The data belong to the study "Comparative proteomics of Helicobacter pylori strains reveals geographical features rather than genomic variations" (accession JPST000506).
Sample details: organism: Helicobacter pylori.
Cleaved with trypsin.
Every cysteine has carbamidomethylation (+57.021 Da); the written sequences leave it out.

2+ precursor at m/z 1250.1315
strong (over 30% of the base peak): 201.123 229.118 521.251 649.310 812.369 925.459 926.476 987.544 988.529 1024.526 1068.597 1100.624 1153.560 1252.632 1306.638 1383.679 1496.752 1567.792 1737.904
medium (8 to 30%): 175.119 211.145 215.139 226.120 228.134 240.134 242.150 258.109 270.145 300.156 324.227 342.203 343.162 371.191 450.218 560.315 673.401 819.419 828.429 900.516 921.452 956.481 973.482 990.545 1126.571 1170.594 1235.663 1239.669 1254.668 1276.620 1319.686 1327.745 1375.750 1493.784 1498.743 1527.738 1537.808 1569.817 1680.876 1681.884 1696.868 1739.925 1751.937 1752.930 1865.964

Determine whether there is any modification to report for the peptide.
No, none.

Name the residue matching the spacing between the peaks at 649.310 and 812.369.
Difference 163.059, in line with tyrosine (Y) (residue mass 163.063).

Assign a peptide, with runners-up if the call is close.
{"VSTATSSQGLALMVEVLYQASGMR": "confident"}

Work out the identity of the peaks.
175.119 y1 | 201.123 internal-VE-CO | 229.118 internal-VE | 242.150 internal-GLA | 270.145 b3-H2O | 342.203 internal-EVL | 450.218 y4 | 521.251 y5 | 649.310 y6 | 812.369 y7 | 925.459 y8 | 1024.526 y9 | 1153.560 y10 | 1252.632 y11 | 1383.679 y12 | 1496.752 y13 | 1567.792 y14 | 1680.876 y15 | 1737.904 y16 | 1865.964 y17

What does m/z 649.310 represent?
That peak, m/z 649.310, is y6: the last 6 residues (QASGMR), charge 1+.

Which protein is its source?
2-oxoacid:ferredoxin oxidoreductase subunit alpha (HGK51_05280, A0ABD7CCW7, Helicobacter pylori), residues 82 to 105 (not unique: other genes encoding it, 26).

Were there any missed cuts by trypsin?
The peptide contains none.

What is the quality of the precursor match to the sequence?
Calculated m/z: 1250.1327; error: -1.0 ppm.